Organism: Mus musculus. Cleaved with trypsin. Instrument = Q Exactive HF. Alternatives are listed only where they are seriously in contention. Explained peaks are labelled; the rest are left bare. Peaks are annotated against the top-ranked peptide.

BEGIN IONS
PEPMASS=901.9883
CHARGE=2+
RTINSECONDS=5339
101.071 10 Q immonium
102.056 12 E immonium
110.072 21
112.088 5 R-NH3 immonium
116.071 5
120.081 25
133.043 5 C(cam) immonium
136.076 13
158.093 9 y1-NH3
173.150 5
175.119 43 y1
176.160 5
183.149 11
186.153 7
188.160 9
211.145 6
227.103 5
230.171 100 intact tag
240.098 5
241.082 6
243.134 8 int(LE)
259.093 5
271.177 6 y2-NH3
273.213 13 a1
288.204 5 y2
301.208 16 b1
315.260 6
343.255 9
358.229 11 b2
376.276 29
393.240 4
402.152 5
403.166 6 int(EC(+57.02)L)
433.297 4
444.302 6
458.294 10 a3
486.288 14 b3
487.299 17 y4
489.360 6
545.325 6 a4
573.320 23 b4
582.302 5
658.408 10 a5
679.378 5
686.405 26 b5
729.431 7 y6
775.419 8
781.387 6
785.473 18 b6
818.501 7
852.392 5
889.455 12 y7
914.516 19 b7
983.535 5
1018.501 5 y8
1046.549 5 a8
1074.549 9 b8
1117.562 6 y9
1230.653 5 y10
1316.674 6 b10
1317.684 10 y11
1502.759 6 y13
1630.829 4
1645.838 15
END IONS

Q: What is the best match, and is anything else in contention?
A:
#1 (+229.16)-AGQSLVEC(+57.02)LEQALR (99%)